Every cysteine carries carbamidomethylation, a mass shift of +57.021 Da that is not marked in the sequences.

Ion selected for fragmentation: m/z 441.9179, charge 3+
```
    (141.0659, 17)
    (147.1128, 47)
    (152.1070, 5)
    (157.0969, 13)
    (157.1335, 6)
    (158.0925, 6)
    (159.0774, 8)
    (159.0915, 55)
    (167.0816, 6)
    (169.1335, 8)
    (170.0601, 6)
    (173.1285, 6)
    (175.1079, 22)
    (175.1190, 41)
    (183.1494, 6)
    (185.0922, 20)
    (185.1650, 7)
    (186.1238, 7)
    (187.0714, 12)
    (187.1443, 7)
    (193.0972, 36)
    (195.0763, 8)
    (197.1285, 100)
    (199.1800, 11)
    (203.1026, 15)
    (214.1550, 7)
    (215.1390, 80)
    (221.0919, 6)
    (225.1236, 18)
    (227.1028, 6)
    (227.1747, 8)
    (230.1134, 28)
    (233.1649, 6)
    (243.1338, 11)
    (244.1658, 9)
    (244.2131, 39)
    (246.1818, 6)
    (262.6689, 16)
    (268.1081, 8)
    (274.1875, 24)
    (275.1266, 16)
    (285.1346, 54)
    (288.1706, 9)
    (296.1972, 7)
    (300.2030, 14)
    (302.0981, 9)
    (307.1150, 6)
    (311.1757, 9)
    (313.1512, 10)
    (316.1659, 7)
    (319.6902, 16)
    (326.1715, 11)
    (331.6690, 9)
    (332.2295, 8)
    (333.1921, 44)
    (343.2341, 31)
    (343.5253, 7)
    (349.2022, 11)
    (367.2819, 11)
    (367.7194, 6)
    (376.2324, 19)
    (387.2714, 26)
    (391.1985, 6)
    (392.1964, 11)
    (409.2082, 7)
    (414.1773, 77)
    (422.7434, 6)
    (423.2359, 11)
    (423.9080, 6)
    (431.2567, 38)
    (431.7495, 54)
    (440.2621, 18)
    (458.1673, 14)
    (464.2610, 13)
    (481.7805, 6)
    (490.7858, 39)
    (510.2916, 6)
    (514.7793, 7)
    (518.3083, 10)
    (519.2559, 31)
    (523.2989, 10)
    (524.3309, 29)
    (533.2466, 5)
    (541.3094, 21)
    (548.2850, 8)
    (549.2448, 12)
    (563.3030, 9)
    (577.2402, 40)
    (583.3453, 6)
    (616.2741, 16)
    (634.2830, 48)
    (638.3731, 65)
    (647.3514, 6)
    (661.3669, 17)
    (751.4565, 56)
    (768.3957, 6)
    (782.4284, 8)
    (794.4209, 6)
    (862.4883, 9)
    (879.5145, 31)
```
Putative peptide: ELTTQINHLVR 0.99
Chemical formula: C57H98N18O18; Theoretical neutral mass: 1322.7306 Da; Precursor error: +0.9 ppm; Share of listed intensity explained: 34%; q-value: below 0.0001; Protein match: AIG1 family protein, putative (EHI_180390, C4M288); Position in protein: 240-250; Taxon: Entamoeba histolytica
Labelled peaks: {"175.1190": "y1", "274.1875": "y2", "387.2714": "y3", "524.3309": "y4", "262.6689": "y4^2", "638.3731": "y5", "319.6902": "y5^2", "751.4565": "y6", "376.2324": "y6^2", "879.5145": "y7", "440.2621": "y7^2", "490.7858": "y8^2", "541.3094": "y9^2", "243.1338": "b2", "158.0925": "y1-17", "311.1757": "y5-17^2", "367.7194": "y6-17^2", "862.4883": "y7-17", "431.7495": "y7-17^2", "481.7805": "y8-18^2", "225.1236": "b2-18", "326.1715": "b3-18", "215.1390": "a2", "464.2610": "internal-NHLV"}
Another precursor seems to contribute: FHEYIDGEWK/3 at m/z 441.87, with y1 147.1128, b2 285.1346, y2 333.1921, b3 414.1773, y4 519.2559, b4 577.2402, y5 634.2830

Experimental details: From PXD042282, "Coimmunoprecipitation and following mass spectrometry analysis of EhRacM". In terms of species, the sample is from Entamoeba histolytica HM-1:IMSS. Enzyme used for proteolysis: trypsin. Instrument = Orbitrap Fusion Lumos.